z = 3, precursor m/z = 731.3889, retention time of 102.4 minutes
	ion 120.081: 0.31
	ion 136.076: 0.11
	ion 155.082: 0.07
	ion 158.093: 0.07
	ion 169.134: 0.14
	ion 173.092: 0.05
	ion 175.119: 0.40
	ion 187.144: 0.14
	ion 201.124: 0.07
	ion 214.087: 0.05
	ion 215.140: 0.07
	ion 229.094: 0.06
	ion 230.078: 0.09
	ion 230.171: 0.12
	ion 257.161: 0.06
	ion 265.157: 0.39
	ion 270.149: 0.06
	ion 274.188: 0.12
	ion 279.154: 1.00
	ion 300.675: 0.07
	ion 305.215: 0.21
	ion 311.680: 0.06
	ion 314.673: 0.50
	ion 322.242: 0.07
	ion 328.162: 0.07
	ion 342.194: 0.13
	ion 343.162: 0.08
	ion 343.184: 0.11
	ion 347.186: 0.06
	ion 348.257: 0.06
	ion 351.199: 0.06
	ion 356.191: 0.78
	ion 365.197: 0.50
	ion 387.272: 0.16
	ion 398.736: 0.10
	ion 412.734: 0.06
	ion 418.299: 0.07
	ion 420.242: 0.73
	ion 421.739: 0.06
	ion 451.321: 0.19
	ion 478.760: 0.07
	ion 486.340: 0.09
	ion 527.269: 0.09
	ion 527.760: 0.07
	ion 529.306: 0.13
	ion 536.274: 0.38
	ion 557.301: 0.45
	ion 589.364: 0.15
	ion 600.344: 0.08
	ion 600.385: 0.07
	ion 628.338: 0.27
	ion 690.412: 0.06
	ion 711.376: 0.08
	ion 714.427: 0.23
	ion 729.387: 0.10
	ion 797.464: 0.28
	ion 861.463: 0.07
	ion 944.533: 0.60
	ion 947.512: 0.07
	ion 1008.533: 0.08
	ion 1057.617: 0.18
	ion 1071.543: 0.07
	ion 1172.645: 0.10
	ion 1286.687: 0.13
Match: [+304.2071]-DHATLNDIFM[+15.9949]NNVIVR
How sure: confident
Modified residues: a TMTpro tag on the N-terminus and oxidation on M10; Formula: C89[13C]7H155N25[15N]2O29S; Calculated mass: 2191.1380 Da; Mass error: +3.1 ppm; Explained intensity: 81%; Cleavages seen: 15 of 15; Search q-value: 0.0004; Protein: SLIT-ROBO Rho GTPase activating protein 3 (Srgap3, A0A8I6GHT9); Protein positions: 112-127; Order not shown by the fragments: none
Annotated peaks:
F immonium	120.08
int(AT-H2O)	155.08
y1-NH3	158.09
int(AT)	173.09
y1	175.12
int(TL-CO)	187.14
int(TL)	215.14
int(NN)	229.09
int(ND)	230.08
y2-NH3	257.16
b2-H2O 2+	270.15
y2	274.19
b2 2+	279.15
intact tag	305.22
b3 2+	314.67
int(NNV)	328.16
int(LND)	343.16
b4-H2O 2+	356.19
b4 2+	365.20
y3	387.27
b5-H2O 2+	412.73
b1	420.24
b5 2+	421.74
b6 2+	478.76
y4	486.34
b7-H2O 2+	527.27
b7-NH3 2+	527.76
a2	529.31
b7 2+	536.27
b2	557.30
a3	600.34
y5	600.39
b3	628.34
b4-H2O	711.38
y6	714.43
b4	729.39
y7-CH4SO	797.46
y7	861.46
y8-CH4SO	944.53
y8	1008.53
y9-CH4SO	1057.62
b7	1071.54
y10-CH4SO	1172.65
y11-CH4SO	1286.69

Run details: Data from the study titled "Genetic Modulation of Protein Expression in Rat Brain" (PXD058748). The sample under study is from Rattus norvegicus. Conditions of this sample: material: whole brain. Enzyme used for proteolysis: trypsin. Spectra were recorded on Orbitrap Fusion using HCD fragmentation.